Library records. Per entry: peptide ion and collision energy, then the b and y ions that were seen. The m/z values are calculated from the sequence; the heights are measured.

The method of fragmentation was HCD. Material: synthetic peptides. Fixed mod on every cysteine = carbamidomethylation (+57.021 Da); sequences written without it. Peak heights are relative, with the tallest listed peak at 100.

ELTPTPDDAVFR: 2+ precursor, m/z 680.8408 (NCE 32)
175.119,19 (y1)
243.134,28 (b2)
322.187,3 (y2)
344.182,4 (b3)
410.203,21 (y7^2+)
421.256,2 (y3)
460.727,8 (y8^2+)
492.293,9 (y4)
509.254,11 (y9^2+)
559.777,11 (y10^2+)
607.320,13 (y5)
722.347,6 (y6)
819.400,69 (y7)
920.447,18 (y8)
1017.500,100 (y9)
1118.548,18 (y10)

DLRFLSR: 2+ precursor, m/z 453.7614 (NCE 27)
175.119,4 (y1)
229.118,1 (b2)
262.151,1 (y2)
339.706,2 (y5^2+)
375.235,2 (y3)
385.219,1 (b3)
396.248,100 (y6^2+)
522.303,6 (y4)
645.372,2 (b5)
732.404,3 (b6)

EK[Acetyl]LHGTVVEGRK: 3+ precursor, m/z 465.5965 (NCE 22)
147.113,22 (y1)
245.143,9 (y4^2+)
294.677,26 (y5^2+)
300.155,13 (b2)
344.211,7 (y6^2+)
354.687,7 (b6^2+)
360.235,30 (y3)
404.222,26 (b7^2+)
423.246,34 (y8^2+)
489.278,94 (y4)
491.775,32 (y9^2+)
518.277,10 (b9^2+)
548.317,100 (y10^2+)
588.346,80 (y5)
624.838,34 (b11^2+)
633.370,12 (y11^2+)
687.415,8 (y6)
807.436,23 (b7)

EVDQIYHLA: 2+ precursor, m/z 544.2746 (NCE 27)
203.139,8 (y2)
229.118,28 (b2)
340.198,48 (y3)
372.706,8 (y6^2+)
430.219,14 (y7^2+)
472.204,7 (b4)
479.753,3 (y8^2+)
503.261,100 (y4)
585.288,5 (b5)
616.345,67 (y5)
744.404,20 (y6)
859.431,87 (y7)
885.410,4 (b7)

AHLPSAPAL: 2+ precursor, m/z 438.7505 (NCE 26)
132.102,34 (y1)
203.139,3 (y2)
209.103,11 (b2)
289.158,2 (b6^2+)
300.192,49 (y3)
322.187,42 (b3)
337.685,30 (b7^2+)
371.229,1 (y4)
373.203,5 (b8^2+)
506.272,4 (b5)
555.314,1 (y6)
577.309,100 (b6)
674.362,2 (b7)
745.399,39 (b8)

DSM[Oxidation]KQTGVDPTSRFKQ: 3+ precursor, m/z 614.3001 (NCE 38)
147.076,49 (y1)
203.066,10 (b2)
275.171,7 (y2)
333.190,2 (y5^2+)
350.102,11 (b3)
354.155,1 (b6^2+)
382.666,3 (b7^2+)
383.714,3 (y6^2+)
422.240,3 (y3)
432.240,67 (y7^2+)
478.197,4 (b4)
489.754,6 (y8^2+)
567.799,2 (y10^2+)
578.341,4 (y4)
665.373,33 (y5)
707.303,3 (b6)
764.324,12 (b7)
766.421,49 (y6)
863.473,100 (y7)
978.500,17 (y8)
1134.590,3 (y10)
1235.638,2 (y11)

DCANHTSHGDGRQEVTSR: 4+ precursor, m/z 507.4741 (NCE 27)
276.065,16 (b2)
347.102,1 (b3)
363.199,2 (y3)
414.538,9 (y11^3+)
443.548,2 (y12^3+)
462.175,4 (b8^2+)
462.267,3 (y4)
466.749,25 (y8^2+)
477.231,8 (y13^3+)
522.543,1 (b14^3+)
522.917,18 (y14^3+)
524.263,3 (y9^2+)
548.199,4 (b10^2+)
552.773,25 (y10^2+)
560.931,24 (y15^3+)
584.610,100 (y16^3+)
598.204,2 (b5)
621.303,7 (y11^2+)
637.954,5 (y17^3+)
664.819,7 (y12^2+)
715.343,9 (y13^2+)
783.872,2 (y14^2+)
786.284,1 (b7)

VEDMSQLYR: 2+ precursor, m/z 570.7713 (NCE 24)
175.119,7 (y1)
229.118,54 (b2)
338.182,12 (y2)
344.145,28 (b3)
451.266,10 (y3)
456.716,1 (y7^2+)
475.186,3 (b4)
521.237,4 (y8^2+)
579.325,10 (y4)
666.357,34 (y5)
690.276,2 (b6)
797.397,17 (y6)
803.360,2 (b7)
912.424,100 (y7)
1041.467,19 (y8)